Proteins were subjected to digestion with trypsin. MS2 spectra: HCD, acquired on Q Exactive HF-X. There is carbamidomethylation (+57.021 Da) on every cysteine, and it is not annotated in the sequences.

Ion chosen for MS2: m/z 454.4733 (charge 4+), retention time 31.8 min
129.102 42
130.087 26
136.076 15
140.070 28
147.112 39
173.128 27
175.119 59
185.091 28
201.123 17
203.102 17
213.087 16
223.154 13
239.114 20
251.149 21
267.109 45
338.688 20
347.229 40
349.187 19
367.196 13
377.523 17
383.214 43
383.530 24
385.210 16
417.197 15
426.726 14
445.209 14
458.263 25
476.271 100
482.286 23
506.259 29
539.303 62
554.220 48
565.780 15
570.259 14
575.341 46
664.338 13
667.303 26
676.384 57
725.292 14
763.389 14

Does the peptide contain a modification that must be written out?
The answer is no.

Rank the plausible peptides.
HETADIHTFSHGVAHR (99%)

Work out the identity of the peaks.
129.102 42 n/a
130.087 26 n/a
136.076 15 n/a
140.070 28 n/a
147.112 39 n/a
173.128 27 n/a
175.119 59 y1
185.091 28 n/a
201.123 17 n/a
203.102 17 n/a
213.087 16 n/a
223.154 13 int(IH-CO)
239.114 20 a2
251.149 21 int(IH)
267.109 45 b2
338.688 20 y6++
347.229 40 n/a
349.187 19 n/a
367.196 13 n/a
377.523 17 n/a
383.214 43 y3
383.530 24 y10+++
385.210 16 n/a
417.197 15 n/a
426.726 14 n/a
445.209 14 b12+++
458.263 25 n/a
476.271 100 n/a
482.286 23 y4
506.259 29 y9++
539.303 62 y5
554.220 48 b5
565.780 15 y10-H2O++
570.259 14 b10++
575.341 46 n/a
664.338 13 n/a
667.303 26 b6
676.384 57 n/a
725.292 14 n/a
763.389 14 y7